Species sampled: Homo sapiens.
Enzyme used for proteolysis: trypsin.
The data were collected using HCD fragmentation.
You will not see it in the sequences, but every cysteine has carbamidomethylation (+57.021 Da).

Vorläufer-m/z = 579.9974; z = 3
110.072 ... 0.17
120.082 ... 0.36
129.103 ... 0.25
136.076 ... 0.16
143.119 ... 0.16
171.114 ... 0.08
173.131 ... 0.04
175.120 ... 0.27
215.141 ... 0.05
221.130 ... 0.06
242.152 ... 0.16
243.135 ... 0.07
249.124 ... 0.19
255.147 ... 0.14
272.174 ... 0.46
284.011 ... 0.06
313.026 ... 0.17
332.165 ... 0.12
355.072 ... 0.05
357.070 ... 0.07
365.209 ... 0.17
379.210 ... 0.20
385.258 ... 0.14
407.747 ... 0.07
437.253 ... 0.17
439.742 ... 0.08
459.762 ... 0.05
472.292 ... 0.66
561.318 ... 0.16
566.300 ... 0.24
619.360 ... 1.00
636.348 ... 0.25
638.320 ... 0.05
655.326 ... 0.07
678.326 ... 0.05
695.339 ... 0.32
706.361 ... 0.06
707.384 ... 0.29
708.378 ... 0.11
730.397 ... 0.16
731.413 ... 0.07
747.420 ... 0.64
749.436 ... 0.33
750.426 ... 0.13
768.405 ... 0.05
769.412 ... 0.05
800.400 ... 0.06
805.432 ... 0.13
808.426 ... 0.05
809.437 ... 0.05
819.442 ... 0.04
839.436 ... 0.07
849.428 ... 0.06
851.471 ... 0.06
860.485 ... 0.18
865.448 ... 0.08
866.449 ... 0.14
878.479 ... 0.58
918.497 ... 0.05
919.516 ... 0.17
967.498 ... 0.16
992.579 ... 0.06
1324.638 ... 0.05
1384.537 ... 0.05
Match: (+42.01)-AHKSIGLELQFSIPR
Certainty: 99%
Mods: acetylation on the N-terminus; Chemical formula: C79H128N22O22; Theoretical neutral mass: 1736.9574 Da; Precursor error: +7.5 ppm; Intensity explained: 59%; Protein match: CUB domain-containing protein 1 (CDCP1, Q9H5V8); Protein positions: 131-145; Taxon: Homo sapiens; Measured neutral mass: 1736.970 Da; Residues the ladder does not order: A1-K3, S4-G6
Peak annotations:
- imm(H), 110.072
- imm(F), 120.082
- int. IG-CO, 143.119
- int. IG, 171.114
- y1, 175.120
- int. LE-CO, 215.141
- int. LQ, 242.152
- int. LE, 243.135
- y2-NH3, 255.147
- y2, 272.174
- y6-H2O(2+), 365.209
- b3, 379.210
- y3, 385.258
- b8(2+), 439.742
- y4, 472.292
- b5-H2O, 561.318
- y5, 619.360
- b6, 636.348
- y6-NH3, 730.397
- y6, 747.420
- b7, 749.436
- b8, 878.479